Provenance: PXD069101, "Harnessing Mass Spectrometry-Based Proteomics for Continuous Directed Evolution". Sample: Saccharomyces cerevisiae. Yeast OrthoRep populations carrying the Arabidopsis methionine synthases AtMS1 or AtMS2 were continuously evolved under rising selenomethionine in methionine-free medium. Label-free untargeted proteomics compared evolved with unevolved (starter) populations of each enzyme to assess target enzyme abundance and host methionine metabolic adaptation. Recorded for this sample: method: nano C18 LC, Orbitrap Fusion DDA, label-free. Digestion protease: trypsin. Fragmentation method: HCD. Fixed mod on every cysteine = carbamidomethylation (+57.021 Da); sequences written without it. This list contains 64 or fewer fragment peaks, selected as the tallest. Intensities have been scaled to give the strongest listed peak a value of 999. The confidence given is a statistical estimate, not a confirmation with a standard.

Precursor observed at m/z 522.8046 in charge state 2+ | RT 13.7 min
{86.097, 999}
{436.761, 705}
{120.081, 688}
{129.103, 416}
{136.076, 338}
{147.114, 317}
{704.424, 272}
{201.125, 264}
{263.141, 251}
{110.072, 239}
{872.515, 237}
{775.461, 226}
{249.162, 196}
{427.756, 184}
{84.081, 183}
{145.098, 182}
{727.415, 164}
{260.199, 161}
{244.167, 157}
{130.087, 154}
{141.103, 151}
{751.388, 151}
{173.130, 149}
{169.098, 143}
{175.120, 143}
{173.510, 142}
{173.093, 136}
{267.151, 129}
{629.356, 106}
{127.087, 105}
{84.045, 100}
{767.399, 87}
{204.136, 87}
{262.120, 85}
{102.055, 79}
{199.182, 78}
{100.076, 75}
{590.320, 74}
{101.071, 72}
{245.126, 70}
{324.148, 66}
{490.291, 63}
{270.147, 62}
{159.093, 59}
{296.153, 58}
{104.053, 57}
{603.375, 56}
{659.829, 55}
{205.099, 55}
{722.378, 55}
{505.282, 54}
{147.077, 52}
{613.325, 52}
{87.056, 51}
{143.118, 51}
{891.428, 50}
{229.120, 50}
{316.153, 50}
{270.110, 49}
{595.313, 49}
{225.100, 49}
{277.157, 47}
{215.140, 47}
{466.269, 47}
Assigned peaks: 147.114 y1 +K, 260.199 y2 +L, 490.291 y4 +TE, 603.375 y5 +L, 704.424 y6 +T, 775.461 y7 +A, 872.515 y8 +P, 436.761 y8++, 173.093 b2 +AT, 270.147 b3 +P, 129.103 y1-H2O, 130.087 y1-NH3, 427.756 y8-H2O++, 767.399 b8-H2O, 145.098 a2, 613.325 int(PATLTE), 84.045 E-H2O immonium, 84.081 K-NH3 immonium, 86.097 L/I immonium, 102.055 E immonium
Possible sequences:
* ATPATLTELK - 99%
Molecular formula: C46H81N11O16
Theoretical neutral mass: 1043.5863 Da
From protein: Mediator of RNA polymerase II transcription subunit 20 (SRB2, P34162)
Residues: 12-21
Species: Saccharomyces cerevisiae
Neutral mass: 1043.595 Da
Order taken from the database: A1-T2, T7-E8